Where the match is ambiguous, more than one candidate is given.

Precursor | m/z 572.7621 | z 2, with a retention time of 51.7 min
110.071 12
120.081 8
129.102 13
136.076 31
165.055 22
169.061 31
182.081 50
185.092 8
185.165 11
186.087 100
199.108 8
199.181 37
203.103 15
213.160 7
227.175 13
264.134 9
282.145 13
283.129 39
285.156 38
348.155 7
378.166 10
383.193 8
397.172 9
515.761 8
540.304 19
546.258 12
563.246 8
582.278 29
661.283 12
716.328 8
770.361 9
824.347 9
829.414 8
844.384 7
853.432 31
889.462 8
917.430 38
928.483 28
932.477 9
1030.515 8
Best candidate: GQVYDPTTTY 99%
Modified residues: none
Molecular formula: C51H73N11O19
Intensity explained: 50%
Cleavages seen: 5 of 9
Source protein: APOBEC1 complementation factor (A1CF, Q9NQ94)
Species: Homo sapiens
Order not shown by the fragments: G1-Q2, Y4-D5, P6-T8
Ion assignments:
110.071 12 unknown
120.081 8 unknown
129.102 13 unknown
136.076 31 imm Y
165.055 22 unknown
169.061 31 b2-NH3
182.081 50 y1
185.092 8 internal TT-H2O
185.165 11 unknown
186.087 100 b2
199.108 8 internal PT
199.181 37 unknown
203.103 15 internal TT
213.160 7 unknown
227.175 13 unknown
264.134 9 unknown
282.145 13 unknown
283.129 39 y2
285.156 38 b3
348.155 7 unknown
378.166 10 internal VYD
383.193 8 unknown
397.172 9 unknown
515.761 8 unknown
540.304 19 unknown
546.258 12 unknown
563.246 8 b5
582.278 29 y5
661.283 12 unknown
716.328 8 unknown
770.361 9 unknown
824.347 9 unknown
829.414 8 unknown
844.384 7 b8-H2O
853.432 31 unknown
889.462 8 unknown
917.430 38 unknown
928.483 28 unknown
932.477 9 unknown
1030.515 8 unknown

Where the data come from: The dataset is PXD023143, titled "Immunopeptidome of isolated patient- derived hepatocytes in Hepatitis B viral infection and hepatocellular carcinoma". The sample was sourced from Homo sapiens. Experimental condition: extract: HLA-I bound peptides (immunoprecipitation). Enzyme: none (no digestion step). The spectra come from Orbitrap Fusion Lumos, and fragmentation was by HCD.